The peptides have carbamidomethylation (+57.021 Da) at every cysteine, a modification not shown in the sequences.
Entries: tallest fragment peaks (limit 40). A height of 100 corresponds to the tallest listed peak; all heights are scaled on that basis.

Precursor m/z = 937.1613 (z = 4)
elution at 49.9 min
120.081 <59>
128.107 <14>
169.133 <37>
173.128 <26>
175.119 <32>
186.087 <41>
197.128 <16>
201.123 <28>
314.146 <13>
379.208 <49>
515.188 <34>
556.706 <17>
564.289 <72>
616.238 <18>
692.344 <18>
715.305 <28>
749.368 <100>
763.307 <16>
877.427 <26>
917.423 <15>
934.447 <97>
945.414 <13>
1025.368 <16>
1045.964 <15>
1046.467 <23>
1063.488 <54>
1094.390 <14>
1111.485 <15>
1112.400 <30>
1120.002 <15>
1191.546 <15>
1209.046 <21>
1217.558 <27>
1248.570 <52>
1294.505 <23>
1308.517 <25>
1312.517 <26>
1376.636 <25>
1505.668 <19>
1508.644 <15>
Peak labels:
175.119 → y_1
379.208 → y_3
564.289 → y_5
692.344 → y_6
749.368 → y_7
877.427 → y_8
934.447 → y_9
1063.488 → y_10
1191.546 → y_11
1248.570 → y_12
1376.636 → y_13
1505.668 → y_14
1045.964 → y_20++
1217.558 → y_23++
201.123 → b_2
715.305 → b_7
1312.517 → b_12
1508.644 → b_14
917.423 → y_9-NH3
1046.467 → y_10-NH3
1209.046 → y_23-NH3++
945.414 → b_9-H2O
1294.505 → b_12-H2O
173.128 → a_2
169.133 → int. PV-CO
186.087 → int. GQ
197.128 → int. PV
314.146 → int. QGQ
515.188 → int. PGCAE
616.238 → int. PGCAET
120.081 → F immonium
Match: VTPGCAETFM[Oxidation]DSPVFGQGQSQEQGQEGQGQGQGFR, 0.99
Mods: oxidation on M10; Chemical formula: C155H233N47O58S2; Error: -0.2 ppm; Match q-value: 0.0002; Neutral mass: 3744.616 Da; Residues the ladder does not order: V1-T2, P3-E7, T8-S12, P13-V14, G16-Q21, G31-Q32, G33-F34

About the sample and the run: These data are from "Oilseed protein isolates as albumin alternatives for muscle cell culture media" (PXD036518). Sample conditions: organism: Brassica napus; material: rapeseed protein isolate; extract: alkaline extraction, acid precipitation, soluble at pH 7.2, ultrafiltration 3 kDa. The enzyme used for digestion was trypsin. Spectra from Orbitrap Exploris 480, fragmentation method HCD.